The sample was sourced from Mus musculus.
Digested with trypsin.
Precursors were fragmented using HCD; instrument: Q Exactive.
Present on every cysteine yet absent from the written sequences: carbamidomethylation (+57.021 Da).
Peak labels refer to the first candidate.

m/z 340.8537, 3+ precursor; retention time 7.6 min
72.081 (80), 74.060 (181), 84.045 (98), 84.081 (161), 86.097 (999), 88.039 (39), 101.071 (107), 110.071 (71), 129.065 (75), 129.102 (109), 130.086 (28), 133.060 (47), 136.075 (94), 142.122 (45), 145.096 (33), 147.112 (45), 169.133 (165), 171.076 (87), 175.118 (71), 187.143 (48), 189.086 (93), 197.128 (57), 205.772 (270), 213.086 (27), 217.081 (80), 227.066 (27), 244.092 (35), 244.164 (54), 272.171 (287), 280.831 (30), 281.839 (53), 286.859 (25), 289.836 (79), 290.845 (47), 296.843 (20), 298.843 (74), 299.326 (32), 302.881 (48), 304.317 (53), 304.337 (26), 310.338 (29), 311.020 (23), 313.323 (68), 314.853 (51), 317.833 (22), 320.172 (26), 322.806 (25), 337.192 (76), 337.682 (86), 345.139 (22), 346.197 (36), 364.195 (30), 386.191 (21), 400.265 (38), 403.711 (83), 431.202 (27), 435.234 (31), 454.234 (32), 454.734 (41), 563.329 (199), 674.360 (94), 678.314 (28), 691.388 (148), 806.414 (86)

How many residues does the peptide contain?
8 residues.

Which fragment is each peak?
| m/z | ion |
|---|---|
| 147.112 | y1 +K |
| 74.060 | y1²⁺ |
| 244.164 | y2 +P |
| 400.265 | y3 +R |
| 563.329 | y4 +Y |
| 691.388 | y5 +Q |
| 346.197 | y5²⁺ |
| 806.414 | y6 +D |
| 403.711 | y6²⁺ |
| 454.234 | y7²⁺ +T |
| 129.102 | y1-H2O |
| 130.086 | y1-NH3 |
| 674.360 | y5-NH3 |
| 337.682 | y5-NH3²⁺ |
| 197.128 | b2-H2O |
| 187.143 | a2 |
| 189.086 | internal-TD-CO |
| 217.081 | internal-TD |
| 244.092 | internal-DQ |
| 320.172 | internal-YR |
| 345.139 | internal-TDQ |
| 84.045 | immonium Q-NH3 |
| 84.081 | immonium K-NH3 |
| 86.097 | immonium L/I |
| 88.039 | immonium D |
| 101.071 | immonium Q |
| 136.075 | immonium Y |

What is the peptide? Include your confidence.
ITDQYRPK
Estimated confidence: 0.99